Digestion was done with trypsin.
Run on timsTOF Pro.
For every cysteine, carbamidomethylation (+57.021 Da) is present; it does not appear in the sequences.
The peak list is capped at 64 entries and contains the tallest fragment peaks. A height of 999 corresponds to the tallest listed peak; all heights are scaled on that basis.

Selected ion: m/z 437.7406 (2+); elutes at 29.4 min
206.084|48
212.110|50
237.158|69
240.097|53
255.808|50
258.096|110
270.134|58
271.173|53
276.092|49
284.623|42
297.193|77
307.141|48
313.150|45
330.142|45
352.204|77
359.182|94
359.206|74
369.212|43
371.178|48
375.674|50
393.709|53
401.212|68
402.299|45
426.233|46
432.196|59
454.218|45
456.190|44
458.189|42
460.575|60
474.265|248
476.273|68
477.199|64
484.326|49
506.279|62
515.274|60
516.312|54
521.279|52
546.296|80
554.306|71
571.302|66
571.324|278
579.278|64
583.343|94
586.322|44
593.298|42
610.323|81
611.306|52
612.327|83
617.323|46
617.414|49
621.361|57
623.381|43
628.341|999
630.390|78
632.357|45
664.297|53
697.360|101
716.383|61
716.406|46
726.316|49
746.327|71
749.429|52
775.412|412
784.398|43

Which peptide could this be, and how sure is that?
#1 VFGPGIER	probable, 90%

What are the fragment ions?
m/z 401.21: b4
m/z 474.27: y4
m/z 571.32: b6
m/z 610.32: y6-H2O
m/z 611.31: y6-NH3
m/z 628.34: y6
m/z 775.41: y7

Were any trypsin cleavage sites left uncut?
No.

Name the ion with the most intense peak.
mz=628.341; ion=y6; description=the last 6 residues (GPGIER), charge 1+

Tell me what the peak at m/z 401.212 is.
You are looking at b4 at m/z 401.212, which corresponds to the first 4 residues (VFGP), charge 1+.

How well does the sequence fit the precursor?
Referenced to the computed m/z of 437.7427, the error is -4.8 ppm.